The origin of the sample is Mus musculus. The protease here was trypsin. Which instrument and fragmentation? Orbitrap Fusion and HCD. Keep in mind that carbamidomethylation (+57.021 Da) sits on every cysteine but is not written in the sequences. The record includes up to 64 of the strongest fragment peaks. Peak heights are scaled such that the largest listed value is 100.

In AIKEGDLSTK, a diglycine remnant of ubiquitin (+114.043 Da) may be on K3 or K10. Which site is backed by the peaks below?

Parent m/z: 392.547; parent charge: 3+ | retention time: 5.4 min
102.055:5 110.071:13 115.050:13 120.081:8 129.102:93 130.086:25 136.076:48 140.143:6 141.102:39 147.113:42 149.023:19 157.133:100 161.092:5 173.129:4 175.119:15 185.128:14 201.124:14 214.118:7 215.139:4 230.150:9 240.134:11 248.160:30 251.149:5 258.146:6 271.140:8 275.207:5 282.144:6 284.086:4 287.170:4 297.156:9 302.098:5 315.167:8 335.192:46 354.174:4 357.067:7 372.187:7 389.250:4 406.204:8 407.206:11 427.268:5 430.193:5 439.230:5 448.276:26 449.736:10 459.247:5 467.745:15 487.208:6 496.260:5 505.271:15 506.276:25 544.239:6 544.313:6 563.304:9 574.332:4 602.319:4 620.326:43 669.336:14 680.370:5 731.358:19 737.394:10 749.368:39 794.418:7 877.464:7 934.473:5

Ion(s) y1 at 147.113, y3 at 335.192 and y6 at 620.326: match for K3, no match for K10. The position is K3, as in AIK[+114.0429]EGDLSTK.

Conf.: 99%
Interpreted peaks: E immonium 102.055 | y1-H2O 129.102 | y1-NH3 130.086 | y1 147.113 | a2 157.133 | int(LS-CO) 173.129 | b2 185.128 | int(LS) 201.124 | y2-H2O 230.150 | y2 248.160 | int(EGD-H2O) 284.086 | int(EGD) 302.098 | y3 335.192 | int(K[+114.0429]E) 372.187 | b3 427.268 | y4 448.276 | y8^2+ 496.260 | int(K[+114.0429]EGD) 544.239 | y5 563.304 | y6-H2O 602.319 | y6 620.326 | y7-H2O 731.358 | y7 749.368